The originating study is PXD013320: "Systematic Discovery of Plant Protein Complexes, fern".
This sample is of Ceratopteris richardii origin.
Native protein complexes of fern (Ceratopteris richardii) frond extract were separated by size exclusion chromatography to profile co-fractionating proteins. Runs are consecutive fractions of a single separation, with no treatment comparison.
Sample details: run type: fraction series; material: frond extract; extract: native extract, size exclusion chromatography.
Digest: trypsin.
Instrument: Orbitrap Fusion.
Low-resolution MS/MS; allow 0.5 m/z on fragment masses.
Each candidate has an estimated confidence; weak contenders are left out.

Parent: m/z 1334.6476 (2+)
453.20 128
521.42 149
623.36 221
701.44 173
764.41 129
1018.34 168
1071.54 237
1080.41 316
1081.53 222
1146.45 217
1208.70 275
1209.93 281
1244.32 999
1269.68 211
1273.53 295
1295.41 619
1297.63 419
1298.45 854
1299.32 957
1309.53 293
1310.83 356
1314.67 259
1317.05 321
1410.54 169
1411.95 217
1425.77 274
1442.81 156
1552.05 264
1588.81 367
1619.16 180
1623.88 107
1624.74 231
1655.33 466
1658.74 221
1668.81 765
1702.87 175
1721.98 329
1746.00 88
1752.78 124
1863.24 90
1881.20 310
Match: VAEEVIFGAENVTTGASNDFQQVSR, 0.90
Modifications: none; Formula: C114H178N32O42; Share of listed intensity explained: 23%; Cleavages seen: 8 of 24; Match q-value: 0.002; Source protein: AAA+ ATPase domain-containing protein (KP509_14G083900, A0A8T2T9V3); Location: 582-606; Precursor neutral mass: 2667.281 Da
Ions assigned:
453.20 128 ?
521.42 149 ?
623.36 221 b6-H2O
701.44 173 ?
764.41 129 y6
1018.34 168 ?
1071.54 237 ?
1080.41 316 y9
1081.53 222 y9+i
1146.45 217 ?
1208.70 275 y11
1209.93 281 ?
1244.32 999 ?
1269.68 211 ?
1273.53 295 ?
1295.41 619 ?
1297.63 419 ?
1298.45 854 ?
1299.32 957 ?
1309.53 293 y12
1310.83 356 ?
1314.67 259 ?
1317.05 321 ?
1410.54 169 y13
1411.95 217 ?
1425.77 274 ?
1442.81 156 b14-H2O
1552.05 264 ?
1588.81 367 b16
1619.16 180 ?
1623.88 107 y15
1624.74 231 ?
1655.33 466 ?
1658.74 221 b17-NH3
1668.81 765 ?
1702.87 175 ?
1721.98 329 ?
1746.00 88 ?
1752.78 124 y16
1863.24 90 ?
1881.20 310 y18